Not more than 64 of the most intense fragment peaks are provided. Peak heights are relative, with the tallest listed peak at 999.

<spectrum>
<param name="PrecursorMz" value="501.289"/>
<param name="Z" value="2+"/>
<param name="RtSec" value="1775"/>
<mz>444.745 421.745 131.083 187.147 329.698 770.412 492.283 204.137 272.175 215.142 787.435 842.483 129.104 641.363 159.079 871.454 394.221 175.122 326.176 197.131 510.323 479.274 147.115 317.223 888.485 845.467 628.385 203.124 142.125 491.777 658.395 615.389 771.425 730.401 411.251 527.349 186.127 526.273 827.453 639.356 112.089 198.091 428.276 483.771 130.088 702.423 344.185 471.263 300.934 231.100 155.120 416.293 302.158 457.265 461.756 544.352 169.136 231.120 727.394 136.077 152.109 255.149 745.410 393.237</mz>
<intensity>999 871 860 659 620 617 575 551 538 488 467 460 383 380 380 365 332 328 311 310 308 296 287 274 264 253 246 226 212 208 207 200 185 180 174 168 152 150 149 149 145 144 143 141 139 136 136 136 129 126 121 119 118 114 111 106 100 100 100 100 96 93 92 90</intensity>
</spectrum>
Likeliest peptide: LTEMVRPR (secure)
Intensity explained: 53%
Bonds covered: 7 of 7
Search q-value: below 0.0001
Order not fixed by the main ion series: none
Annotated peaks:
444.75  y7 2+
187.15  a2
329.70  y5 2+
770.41  y6-NH3
492.28  prec-H2O 2+
272.18  y2
215.14  b2
787.44  y6
641.36  y5-NH3
871.45  y7-NH3
394.22  y6 2+
175.12  y1
326.18  b3-H2O
197.13  b2-H2O
510.32  y4-NH3
888.49  y7
203.12  int(MV-CO)
658.40  y5
730.40  b6
411.25  y3-NH3
527.35  y4
827.45  b7
112.09  immonium R-NH3
428.28  y3
344.19  b3
231.10  int(TE)
231.12  int(MV)
255.15  y2-NH3

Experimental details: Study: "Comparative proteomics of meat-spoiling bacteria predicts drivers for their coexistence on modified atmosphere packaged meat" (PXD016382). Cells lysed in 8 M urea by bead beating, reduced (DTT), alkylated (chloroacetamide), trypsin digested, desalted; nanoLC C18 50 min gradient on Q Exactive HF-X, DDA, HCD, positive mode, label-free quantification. Sample details: material: bacterial cells; medium: meat simulation medium; time: exponential growth phase. The proteins were cleaved with trypsin. Spectra from Q Exactive HF-X, fragmentation method HCD.